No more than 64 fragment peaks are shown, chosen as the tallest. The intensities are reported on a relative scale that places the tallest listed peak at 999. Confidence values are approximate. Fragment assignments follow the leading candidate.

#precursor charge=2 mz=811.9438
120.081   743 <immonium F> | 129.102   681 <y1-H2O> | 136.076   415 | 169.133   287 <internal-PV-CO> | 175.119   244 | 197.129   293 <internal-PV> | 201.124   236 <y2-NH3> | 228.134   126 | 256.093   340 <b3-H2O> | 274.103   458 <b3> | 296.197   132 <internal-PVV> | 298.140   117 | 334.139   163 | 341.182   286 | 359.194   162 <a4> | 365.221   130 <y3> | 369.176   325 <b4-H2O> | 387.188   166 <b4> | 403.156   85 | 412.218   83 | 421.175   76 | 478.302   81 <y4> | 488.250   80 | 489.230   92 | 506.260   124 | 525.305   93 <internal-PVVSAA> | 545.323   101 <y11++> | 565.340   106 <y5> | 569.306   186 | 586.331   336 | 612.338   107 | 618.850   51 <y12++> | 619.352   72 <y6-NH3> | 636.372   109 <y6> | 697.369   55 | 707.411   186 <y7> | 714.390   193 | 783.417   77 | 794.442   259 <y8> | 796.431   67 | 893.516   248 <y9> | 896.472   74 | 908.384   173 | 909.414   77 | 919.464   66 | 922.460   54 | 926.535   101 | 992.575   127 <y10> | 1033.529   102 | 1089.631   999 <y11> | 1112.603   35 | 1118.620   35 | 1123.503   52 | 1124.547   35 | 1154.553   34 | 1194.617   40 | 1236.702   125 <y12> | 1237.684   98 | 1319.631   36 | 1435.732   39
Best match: ADSLFPVVSAASIFAK (prob. 99%)
Formula: C76H119N17O22 | Mass error: +0.9 ppm | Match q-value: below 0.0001 | From protein: Ribonuclease H2 subunit A (Rnaseh2a, Q9CWY8) | Location: 169-184 | Neutral mass: 1621.873 Da | Residues whose order the peaks leave open: A1-S3, F14-K16

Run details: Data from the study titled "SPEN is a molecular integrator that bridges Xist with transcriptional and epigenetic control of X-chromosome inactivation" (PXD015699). The sample derives from Mus musculus. Sample details: material: nuclear extract; extract: GFP-trap immunoprecipitate. Protease for the digest: trypsin. The instrument was Q Exactive HF-X, and the fragmentation method was HCD.